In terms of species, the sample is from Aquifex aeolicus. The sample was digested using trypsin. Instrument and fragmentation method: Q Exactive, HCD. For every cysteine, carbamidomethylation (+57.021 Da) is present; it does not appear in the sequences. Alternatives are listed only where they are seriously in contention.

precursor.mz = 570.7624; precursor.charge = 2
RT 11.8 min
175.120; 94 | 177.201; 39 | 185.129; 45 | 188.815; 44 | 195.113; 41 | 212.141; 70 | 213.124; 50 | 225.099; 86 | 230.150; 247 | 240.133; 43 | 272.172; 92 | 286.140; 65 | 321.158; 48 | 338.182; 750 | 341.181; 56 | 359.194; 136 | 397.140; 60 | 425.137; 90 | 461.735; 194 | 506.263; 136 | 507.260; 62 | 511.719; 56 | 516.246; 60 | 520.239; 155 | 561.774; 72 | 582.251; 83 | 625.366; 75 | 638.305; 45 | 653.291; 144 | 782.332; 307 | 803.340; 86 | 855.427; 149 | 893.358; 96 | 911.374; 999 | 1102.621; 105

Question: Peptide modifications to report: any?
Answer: No, there is none to report.

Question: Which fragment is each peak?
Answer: 175.120 (y_1+ +R), 338.182 (y_2+ +Y), 582.251 (y_4+ +ED), 653.291 (y_5+ +A), 782.332 (y_6+ +E), 911.374 (y_7+ +E), 520.239 (y_8++ +K), 230.150 (b_2+ +TK), 359.194 (b_3+ +E), 803.340 (b_7+), 321.158 (y_2-NH3+), 893.358 (y_7-H2O+), 212.141 (b_2-H2O+), 213.124 (b_2-NH3+), 341.181 (b_3-H2O+)

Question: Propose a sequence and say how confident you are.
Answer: TKEEAEDYR
Reliability: high

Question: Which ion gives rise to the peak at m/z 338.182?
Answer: m/z: 338.182 | Ion: y_2+ | Description: the last 2 residues (YR), charge 1+

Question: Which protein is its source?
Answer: Aspartyl/glutamyl-tRNA(Asn/Gln) amidotransferase subunit B (gatB, O66766), residues 263 to 271.

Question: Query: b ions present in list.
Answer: b2, b3 and b7.